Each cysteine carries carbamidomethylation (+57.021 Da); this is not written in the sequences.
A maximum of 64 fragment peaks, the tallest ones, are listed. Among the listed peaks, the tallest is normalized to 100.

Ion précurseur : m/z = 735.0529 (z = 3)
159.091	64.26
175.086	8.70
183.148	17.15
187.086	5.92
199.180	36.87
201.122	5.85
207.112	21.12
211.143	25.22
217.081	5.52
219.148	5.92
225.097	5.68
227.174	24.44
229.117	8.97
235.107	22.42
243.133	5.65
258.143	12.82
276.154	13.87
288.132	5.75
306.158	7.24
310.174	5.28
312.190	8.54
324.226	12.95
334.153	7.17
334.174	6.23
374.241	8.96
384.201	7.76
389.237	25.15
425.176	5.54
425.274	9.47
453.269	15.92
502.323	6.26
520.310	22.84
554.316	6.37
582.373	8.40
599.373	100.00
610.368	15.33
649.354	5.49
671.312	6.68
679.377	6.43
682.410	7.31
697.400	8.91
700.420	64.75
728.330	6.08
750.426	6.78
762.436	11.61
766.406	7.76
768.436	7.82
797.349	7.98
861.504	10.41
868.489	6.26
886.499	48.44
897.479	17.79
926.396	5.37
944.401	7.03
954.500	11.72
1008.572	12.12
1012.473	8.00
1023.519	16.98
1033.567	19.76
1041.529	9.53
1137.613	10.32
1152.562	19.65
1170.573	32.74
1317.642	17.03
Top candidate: LLFVHSAEGSEFWTPLLEK
Conf.: confident, 99%
Monoisotopic mass: 2202.1361 Da
Mass error: +0.3 ppm
Share of listed intensity explained: 77%
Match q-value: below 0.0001
Source protein: calpain-2 (LOC115597148, A0A671YQ70)
Protein positions: 165-183
Residues whose order the peaks leave open: V4-H5, E18-K19
Fragment matches:
mz,ion
159.091,imm W
183.148,int(PL-CO)
199.180,a2
211.143,int(PL)
217.081,int(SE)
225.097,int(HS)
227.174,b2
243.133,int(LE)
258.143,y2-H2O
276.154,y2
288.132,int(WT)
306.158,int(FW-CO)
312.190,int(TPL)
324.226,int(PLL)
334.153,int(FW)
374.241,b3
384.201,int(FVH)
389.237,y3
425.176,int(HSAE)
425.274,int(TPLL)
453.269,int(PLLE)
502.323,y4
582.373,a5
599.373,y5
610.368,b5
682.410,y6-H2O
697.400,b6
700.420,y6
750.426,b7-H2O
768.436,b7
868.489,y7-H2O
886.499,y7
897.479,b8
954.500,b9
1023.519,b10-H2O
1033.567,y8
1041.529,b10
1152.562,b11-H2O
1170.573,b11
1317.642,b12

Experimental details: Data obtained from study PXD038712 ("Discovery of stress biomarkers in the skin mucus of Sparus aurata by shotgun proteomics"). Derived from Sparus aurata. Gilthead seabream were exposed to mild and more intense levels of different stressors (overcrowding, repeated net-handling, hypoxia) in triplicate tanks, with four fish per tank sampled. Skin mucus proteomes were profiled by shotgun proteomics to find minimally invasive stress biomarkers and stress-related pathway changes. Sample conditions: material: skin mucus; treatment: repeated net-handling. Proteins were proteolysed with trypsin. The mass spectrometer used for acquisition was Q Exactive.